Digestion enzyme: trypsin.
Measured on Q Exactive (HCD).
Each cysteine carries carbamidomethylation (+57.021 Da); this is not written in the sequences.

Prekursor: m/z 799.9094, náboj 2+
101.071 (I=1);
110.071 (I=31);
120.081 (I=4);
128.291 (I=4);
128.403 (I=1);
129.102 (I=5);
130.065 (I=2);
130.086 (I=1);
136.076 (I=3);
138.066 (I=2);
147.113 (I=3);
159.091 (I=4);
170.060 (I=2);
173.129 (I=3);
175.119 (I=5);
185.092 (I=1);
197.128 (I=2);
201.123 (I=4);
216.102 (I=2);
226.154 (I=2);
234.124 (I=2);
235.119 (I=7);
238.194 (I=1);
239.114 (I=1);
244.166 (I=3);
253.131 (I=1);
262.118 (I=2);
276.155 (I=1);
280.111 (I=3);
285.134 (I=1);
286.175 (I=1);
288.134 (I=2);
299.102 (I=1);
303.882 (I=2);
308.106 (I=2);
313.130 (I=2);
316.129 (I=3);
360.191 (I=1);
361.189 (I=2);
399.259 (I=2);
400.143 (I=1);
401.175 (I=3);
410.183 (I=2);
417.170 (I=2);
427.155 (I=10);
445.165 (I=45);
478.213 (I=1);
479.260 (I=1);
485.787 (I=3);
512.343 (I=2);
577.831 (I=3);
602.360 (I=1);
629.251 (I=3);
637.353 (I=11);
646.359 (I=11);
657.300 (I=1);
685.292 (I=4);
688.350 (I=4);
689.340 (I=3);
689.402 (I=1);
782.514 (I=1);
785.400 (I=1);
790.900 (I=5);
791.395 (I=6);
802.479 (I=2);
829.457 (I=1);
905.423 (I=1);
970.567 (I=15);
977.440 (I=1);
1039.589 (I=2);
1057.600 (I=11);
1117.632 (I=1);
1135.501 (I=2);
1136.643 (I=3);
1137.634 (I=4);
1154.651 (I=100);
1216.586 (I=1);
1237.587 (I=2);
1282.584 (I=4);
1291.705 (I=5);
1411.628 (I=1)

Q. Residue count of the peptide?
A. 14 residues.

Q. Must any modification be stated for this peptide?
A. Modifications to report: none.

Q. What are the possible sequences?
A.
1. CFHPSPALSSLINR 99%

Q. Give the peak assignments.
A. 175.12 -> y1; 602.36 -> y5; 802.48 -> y7; 970.57 -> y9; 485.79 -> y9(2+); 1057.60 -> y10; 1154.65 -> y11; 577.83 -> y11(2+); 1291.71 -> y12; 646.36 -> y12(2+); 308.11 -> b2; 445.17 -> b3; 629.25 -> b5; 1039.59 -> y10-18; 1136.64 -> y11-18; 1137.63 -> y11-17; 637.35 -> y12-18(2+); 427.16 -> b3-18; 280.11 -> a2; 417.17 -> a3; 790.90 -> p-18(2+); 791.40 -> p-17(2+); 173.13 -> internal LS-28; 185.09 -> internal PS; 201.12 -> internal LS; 235.12 -> internal HP; 285.13 -> internal FH; 110.07 -> immonium H; 120.08 -> immonium F

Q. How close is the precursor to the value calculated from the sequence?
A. Theoretical m/z 799.9090; mass error +0.5 ppm.

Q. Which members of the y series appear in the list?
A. y1, y5, y7, y9, y10, y11 and y12.